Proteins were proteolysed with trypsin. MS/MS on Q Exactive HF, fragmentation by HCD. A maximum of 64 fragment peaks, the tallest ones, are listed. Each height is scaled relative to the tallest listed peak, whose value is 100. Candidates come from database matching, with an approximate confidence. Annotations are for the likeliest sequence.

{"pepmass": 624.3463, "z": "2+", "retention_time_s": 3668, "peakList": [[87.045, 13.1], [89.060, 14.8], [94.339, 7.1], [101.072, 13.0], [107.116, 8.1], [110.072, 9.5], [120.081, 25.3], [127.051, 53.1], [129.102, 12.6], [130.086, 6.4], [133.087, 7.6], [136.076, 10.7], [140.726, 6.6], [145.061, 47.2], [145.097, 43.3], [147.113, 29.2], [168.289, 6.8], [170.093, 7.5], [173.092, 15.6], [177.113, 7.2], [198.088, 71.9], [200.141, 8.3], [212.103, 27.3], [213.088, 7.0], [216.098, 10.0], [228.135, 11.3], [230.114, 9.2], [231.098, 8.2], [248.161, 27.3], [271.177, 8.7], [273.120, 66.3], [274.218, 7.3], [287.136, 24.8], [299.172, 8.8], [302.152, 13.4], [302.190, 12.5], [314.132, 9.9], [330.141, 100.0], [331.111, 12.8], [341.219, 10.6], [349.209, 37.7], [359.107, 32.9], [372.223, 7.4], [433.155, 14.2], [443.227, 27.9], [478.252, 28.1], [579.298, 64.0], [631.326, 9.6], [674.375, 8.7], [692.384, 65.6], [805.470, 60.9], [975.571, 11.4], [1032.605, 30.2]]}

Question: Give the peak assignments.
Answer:
b4 330.141
b2-H2O 198.088
b3 273.120
y6 692.384
y5 579.298
y7 805.470
b1 145.061
y3 349.209
y1 147.113
y4 478.252
b5 443.227
y2 248.161
y1-H2O 129.102
y9 975.571
int(GGL) 228.135
int(GGLL) 341.219
b2 216.098
int(AGGL) 299.172
y6-H2O 674.375
int(TE) 231.098
int(TE-H2O) 213.088
y1-NH3 130.086

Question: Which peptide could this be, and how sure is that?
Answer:
- [+43.0058]-TAGGLLLTETTK | 0.90

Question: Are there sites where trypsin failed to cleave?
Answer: The peptide contains none.

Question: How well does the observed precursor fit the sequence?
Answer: The m/z calculates to 624.3457, so the error is +0.9 ppm.

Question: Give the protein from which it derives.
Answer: 20 kDa chaperonin, chloroplastic (CPN20, O65282), residues 178 to 189.

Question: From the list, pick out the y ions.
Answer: y1, y2, y3, y4, y5, y6, y7 and y9.